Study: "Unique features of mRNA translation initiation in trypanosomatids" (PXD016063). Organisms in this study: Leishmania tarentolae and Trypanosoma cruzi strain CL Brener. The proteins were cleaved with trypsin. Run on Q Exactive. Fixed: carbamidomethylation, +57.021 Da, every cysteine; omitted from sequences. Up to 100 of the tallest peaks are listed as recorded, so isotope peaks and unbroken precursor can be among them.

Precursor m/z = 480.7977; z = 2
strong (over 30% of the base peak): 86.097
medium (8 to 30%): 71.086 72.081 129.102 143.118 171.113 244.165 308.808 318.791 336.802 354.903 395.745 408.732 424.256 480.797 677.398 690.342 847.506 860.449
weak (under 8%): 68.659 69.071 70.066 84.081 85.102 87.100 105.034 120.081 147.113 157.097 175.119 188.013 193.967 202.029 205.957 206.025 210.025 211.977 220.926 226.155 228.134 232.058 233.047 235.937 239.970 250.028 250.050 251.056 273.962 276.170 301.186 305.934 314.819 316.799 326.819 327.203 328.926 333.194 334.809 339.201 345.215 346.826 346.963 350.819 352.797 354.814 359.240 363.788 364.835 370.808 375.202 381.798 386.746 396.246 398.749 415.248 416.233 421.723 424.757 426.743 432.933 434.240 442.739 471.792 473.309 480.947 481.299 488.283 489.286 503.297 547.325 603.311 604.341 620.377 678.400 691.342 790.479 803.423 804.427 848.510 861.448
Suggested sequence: IGLGFKTPK (0.99)
Intensity explained: 49%
Backbone bonds with an ion: 8 of 8
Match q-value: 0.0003
Neutral mass: 959.581 Da
Residues the ladder does not order: none
Ion assignments:
- immonium L/I, 86.097
- y8^2, 424.256
- y6, 677.398
- b2, 171.113
- y7^2, 395.745
- a2, 143.118
- parent^2, 480.797
- y8, 847.506
- y1-H2O, 129.102
- y2, 244.165
- y8^2 M+1, 424.757
- y6^2, 339.201
- y3, 345.215
- immonium K-NH3, 84.081
- internal-GFKT, 434.240
- b5, 488.283
- parent^2 M+1, 481.299
- y1, 147.113
- y7^2 M+1, 396.246
- y6 M+1, 678.400
- immonium F, 120.081
- y8 M+1, 848.510
- immonium P, 70.066
- y3-H2O, 327.203
- immonium L/I M+1, 87.100
- y7, 790.479
- parent-H2O^2, 471.792
- y8-H2O^2, 415.248
- internal-GLGF, 375.202
- y2-H2O, 226.155
- internal-GFK, 333.194
- b5 M+1, 489.286
- y4, 473.309
- internal-FK, 276.170
- y5, 620.377
- internal-GLG, 228.134